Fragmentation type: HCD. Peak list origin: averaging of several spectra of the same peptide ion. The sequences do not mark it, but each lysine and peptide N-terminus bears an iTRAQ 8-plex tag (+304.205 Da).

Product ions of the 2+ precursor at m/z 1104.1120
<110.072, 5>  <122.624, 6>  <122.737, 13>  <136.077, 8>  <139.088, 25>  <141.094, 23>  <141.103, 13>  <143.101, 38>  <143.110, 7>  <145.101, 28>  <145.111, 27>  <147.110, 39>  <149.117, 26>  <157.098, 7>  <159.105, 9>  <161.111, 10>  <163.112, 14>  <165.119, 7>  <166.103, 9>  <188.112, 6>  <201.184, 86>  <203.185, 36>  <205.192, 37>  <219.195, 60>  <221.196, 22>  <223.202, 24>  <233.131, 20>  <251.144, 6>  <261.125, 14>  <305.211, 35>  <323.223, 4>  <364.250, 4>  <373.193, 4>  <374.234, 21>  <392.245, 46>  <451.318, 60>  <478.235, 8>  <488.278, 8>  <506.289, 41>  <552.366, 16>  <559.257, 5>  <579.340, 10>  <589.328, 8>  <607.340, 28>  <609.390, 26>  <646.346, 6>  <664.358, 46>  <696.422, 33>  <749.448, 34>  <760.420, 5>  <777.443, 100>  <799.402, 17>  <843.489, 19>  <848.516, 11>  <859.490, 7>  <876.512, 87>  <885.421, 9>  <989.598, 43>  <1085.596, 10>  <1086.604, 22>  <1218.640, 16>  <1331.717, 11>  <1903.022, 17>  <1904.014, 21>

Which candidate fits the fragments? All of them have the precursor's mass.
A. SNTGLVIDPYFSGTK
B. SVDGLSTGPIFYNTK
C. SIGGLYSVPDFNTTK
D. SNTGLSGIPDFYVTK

(A)
Matched b and y ion counts: 14 for A, 3 for B, 3 for C and 7 for D.

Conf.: 99%
What each peak is: 136.077 -> imm(Y), 233.131 -> internal-PY-CO, 261.125 -> internal-PY, 305.211 -> intact tag, 364.250 -> a1, 392.245 -> b1, 451.318 -> y1, 488.278 -> b2-H2O, 506.289 -> b2, 552.366 -> y2, 579.340 -> a3, 589.328 -> b3-H2O, 607.340 -> b3, 609.390 -> y3, 646.346 -> b4-H2O, 664.358 -> b4, 696.422 -> y4, 749.448 -> a5, 760.420 -> b5-NH3, 777.443 -> b5, 843.489 -> y5, 848.516 -> a6, 859.490 -> b6-NH3, 876.512 -> b6, 989.598 -> b7, 1085.596 -> y7-H2O, 1086.604 -> b8-H2O, 1218.640 -> y8, 1331.717 -> y9